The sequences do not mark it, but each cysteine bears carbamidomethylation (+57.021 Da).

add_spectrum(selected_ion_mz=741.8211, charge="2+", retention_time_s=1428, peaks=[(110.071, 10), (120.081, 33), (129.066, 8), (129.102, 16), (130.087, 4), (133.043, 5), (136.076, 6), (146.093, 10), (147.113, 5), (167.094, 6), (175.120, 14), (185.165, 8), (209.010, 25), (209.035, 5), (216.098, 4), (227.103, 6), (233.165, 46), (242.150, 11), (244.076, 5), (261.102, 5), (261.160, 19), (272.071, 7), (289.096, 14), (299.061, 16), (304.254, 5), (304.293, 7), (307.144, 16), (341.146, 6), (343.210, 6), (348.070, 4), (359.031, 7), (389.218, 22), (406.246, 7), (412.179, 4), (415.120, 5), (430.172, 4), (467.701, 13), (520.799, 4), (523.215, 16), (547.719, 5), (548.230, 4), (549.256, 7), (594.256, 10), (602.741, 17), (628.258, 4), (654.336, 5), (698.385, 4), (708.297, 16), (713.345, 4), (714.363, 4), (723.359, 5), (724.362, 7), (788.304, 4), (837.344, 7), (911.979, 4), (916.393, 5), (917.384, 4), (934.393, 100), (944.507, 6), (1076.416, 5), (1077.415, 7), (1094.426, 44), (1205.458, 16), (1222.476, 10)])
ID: FLQCPENASECK - tentative; alternatively FIQCPENASECK - tentative
Leucine and isoleucine cannot be told apart here.
Observed mass: 1481.628 Da
Fragment annotation (top candidate): immonium F 120.081; y_1-18 129.102; y_1-17 130.087; immonium C(cam) 133.043; y_1 147.113; int PE 227.103; a_2 233.165; int LQ 242.150; int QC-28 261.102; b_2 261.160; int QC 289.096; y_2 307.144; int PEN 341.146; b_3 389.218; y_8(2+) 467.701; y_4 523.215; y_9(2+) 547.719; b_4 549.256; y_5 594.256; y_10-18(2+) 602.741; int PENASE 628.258; y_6 708.297; y_7 837.344; y_8-18 916.393; y_8 934.393; y_9-18 1076.416; y_9 1094.426; y_10-17 1205.458; y_10 1222.476

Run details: The sample was taken from Toxoplasma gondii GT1. The study characterises Daughter Cell Scaffold proteins (DCS1, DCS2, PP2A-B2/DCS3) needed for cytokinetic abscission in Toxoplasma gondii tachyzoites. HA-tagged auxin-degradable strains and the parental Tir1 strain were used in anti-HA co-immunoprecipitations, with input and bound fractions analysed by mass spectrometry to find interacting partners. Tachyzoite lysates immunoprecipitated with anti-HA (Protein A beads); inputs urea/trypsin digested, IPs digested with iST kit (Trypsin/LysC); nanoLC C18 90 min gradient on Q Exactive HF, DDA top20 HCD. Recorded for this sample: material: tachyzoites. The sample was digested using trypsin.